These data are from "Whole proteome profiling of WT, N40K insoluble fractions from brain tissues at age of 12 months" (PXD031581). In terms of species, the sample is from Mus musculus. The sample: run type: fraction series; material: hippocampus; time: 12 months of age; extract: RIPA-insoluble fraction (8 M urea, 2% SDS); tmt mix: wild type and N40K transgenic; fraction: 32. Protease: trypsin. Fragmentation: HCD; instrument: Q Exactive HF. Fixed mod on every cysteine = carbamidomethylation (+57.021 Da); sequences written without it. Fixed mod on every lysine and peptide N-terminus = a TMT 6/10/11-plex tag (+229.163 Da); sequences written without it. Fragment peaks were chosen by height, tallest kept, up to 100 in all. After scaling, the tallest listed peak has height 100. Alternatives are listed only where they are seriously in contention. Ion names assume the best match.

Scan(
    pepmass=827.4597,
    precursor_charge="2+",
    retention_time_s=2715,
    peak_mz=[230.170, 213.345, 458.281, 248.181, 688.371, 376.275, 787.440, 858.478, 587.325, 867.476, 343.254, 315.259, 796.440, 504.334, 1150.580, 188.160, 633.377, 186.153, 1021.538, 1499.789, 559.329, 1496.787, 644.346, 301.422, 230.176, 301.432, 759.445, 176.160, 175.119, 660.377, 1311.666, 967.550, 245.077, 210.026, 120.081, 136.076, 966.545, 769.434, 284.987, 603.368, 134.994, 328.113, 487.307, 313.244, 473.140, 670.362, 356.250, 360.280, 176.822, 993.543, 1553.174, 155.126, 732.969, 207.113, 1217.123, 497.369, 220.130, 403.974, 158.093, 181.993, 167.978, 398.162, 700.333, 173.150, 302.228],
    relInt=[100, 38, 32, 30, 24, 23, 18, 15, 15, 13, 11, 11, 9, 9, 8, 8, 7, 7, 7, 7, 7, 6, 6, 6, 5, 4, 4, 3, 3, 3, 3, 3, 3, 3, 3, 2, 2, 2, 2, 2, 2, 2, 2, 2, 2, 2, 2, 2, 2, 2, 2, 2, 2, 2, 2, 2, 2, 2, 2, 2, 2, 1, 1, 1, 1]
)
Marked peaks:
- 376.275: y1+
- 504.334: y2+
- 633.377: y3+
- 796.440: y4+
- 867.476: y5+
- 966.545: y6+
- 1311.666: y9+
- 343.254: b1+
- 458.281: b2+
- 587.325: b3+
- 688.371: b4+
- 787.440: b5+
- 858.478: b6+
- 1021.538: b7+
- 1150.580: b8+
- 487.307: y2-NH3+
- 670.362: b4-H2O+
- 769.434: b5-H2O+
- 315.259: a1+
- 559.329: a3+
- 660.377: a4+
- 759.445: a5+
- 993.543: a7+
- 245.077: internal DE
- 136.076: imm(Y)
- 230.170: whole tag
- 967.550: y6+ iso1
Peptide call: LDETVAYEQK (confidence 99%)
Mods: only the fixed ones
Formula: C68[13C]8H122N14[15N]2O24
Calculated mass: 1652.9027 Da
Precursor mass error: +1.3 ppm
Backbone bonds with an ion: 9 of 9
Species: Mus musculus
Precursor neutral mass: 1652.905 Da
Stretches of unproven order: none